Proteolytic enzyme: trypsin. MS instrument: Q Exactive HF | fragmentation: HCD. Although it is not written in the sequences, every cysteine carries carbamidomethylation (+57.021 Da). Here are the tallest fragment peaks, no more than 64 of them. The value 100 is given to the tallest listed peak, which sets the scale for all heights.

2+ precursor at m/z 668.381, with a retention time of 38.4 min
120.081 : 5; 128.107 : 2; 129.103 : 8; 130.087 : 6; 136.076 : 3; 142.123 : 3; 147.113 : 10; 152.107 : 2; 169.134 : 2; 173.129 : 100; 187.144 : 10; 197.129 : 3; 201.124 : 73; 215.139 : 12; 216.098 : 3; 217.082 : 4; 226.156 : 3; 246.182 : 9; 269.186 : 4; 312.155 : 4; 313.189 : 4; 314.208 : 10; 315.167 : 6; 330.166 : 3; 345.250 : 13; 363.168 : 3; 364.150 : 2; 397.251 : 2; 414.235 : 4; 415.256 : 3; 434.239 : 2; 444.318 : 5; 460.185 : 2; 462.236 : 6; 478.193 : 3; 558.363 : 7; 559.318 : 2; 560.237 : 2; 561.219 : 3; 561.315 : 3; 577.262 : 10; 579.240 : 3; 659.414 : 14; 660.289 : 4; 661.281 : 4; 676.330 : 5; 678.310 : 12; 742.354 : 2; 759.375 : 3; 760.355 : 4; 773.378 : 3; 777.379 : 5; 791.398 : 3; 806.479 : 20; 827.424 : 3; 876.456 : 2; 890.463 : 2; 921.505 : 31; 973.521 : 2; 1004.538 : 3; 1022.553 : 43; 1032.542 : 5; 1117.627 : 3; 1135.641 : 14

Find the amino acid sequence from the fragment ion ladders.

For precursor m/z 668.381 and charge 2+: neutral mass 1334.747 Da.

From a start of water plus a proton (19.018), the y ions read from the C-terminal end:
y1 147.113: +128.095 = K
y2 246.182: +99.069 = V
y3 345.250: +99.068 = V
y4 444.318: +99.068 = V
y5 558.363: +114.045 = N
y6 659.414: +101.051 = T
y7 806.479: +147.065 = F
y8 921.505: +115.026 = D
y9 1022.553: +101.048 = T
y10 1135.641: +113.088 = L/I
How far from the last y ion to MH+? 200.11 = a gap (could be L/I + S, or T + V, in either order)

The b series goes from the N-terminus, and its starting value is a proton (1.007):
b2 201.124: +200.117 = a gap (could be L/I + S, or T + V, in either order)
b3 314.208: +113.084 = L/I
b4 415.256: +101.048 = T

Combined: [200.117 Da]LTDFTNVVVK. These steps give only the mass of each gap. Mass does not tell L from I, so L stands for either.

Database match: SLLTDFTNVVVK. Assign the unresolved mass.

SL weighs 200.116, for the gap of 200.117.
Its calculated mass is 1334.745 Da, and the precursor gives 1334.747.

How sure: 0.99
Ions assigned:
  147.11 y1
  246.18 y2
  345.25 y3
  444.32 y4
  558.36 y5
  659.41 y6
  806.48 y7
  921.51 y8
  1022.55 y9
  1135.64 y10
  201.12 b2
  314.21 b3
  415.26 b4
  129.10 y1-18
  130.09 y1-17
  1004.54 y9-18
  1117.63 y10-18
  559.32 y10-18^2
  173.13 a2
  187.14 int(LT-28)
  197.13 int(LT-18)
  215.14 int(LT)
  216.10 int(TN)
  217.08 int(TD)
  312.16 int(LTD-18)
  313.19 int(NVV)
  315.17 int(TNV)
  330.17 int(LTD)
  363.17 int(FTN)
  364.15 int(TDF)
  414.24 int(TNVV)
  462.24 int(FTNV)
  478.19 int(DFTN)
  120.08 F immonium